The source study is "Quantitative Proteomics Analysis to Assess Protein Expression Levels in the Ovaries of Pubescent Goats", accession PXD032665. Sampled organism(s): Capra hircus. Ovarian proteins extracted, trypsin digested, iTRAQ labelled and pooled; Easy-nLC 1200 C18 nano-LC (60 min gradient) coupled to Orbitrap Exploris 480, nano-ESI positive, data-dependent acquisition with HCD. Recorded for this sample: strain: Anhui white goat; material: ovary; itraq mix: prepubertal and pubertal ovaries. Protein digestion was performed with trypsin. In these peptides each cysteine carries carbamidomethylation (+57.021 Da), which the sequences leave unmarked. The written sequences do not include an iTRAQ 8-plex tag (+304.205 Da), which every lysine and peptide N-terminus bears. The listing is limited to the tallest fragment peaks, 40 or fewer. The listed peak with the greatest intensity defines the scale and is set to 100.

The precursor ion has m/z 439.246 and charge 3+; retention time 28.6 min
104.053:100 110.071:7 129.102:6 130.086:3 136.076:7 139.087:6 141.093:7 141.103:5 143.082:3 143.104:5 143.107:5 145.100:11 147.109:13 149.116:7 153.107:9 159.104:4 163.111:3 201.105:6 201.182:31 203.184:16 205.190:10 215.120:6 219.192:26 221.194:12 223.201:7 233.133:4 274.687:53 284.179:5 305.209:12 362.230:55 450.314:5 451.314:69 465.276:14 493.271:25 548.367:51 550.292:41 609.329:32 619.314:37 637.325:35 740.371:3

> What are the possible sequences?
GMGSMPK, secure, 99%

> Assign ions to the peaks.
451.314 [y1], 548.367 [y2], 274.687 [y2(2+)], 362.230 [b1], 493.271 [b2], 550.292 [b3], 637.325 [b4], 619.314 [b4-H2O], 465.276 [a2], 609.329 [a4], 104.053 [Imm-M], 305.209 [intact tag]

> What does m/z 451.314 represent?
The peak at m/z 451.314 is assigned to y1, which represents the last residue (K), charge 1+.

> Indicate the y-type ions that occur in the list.
y1 and y2.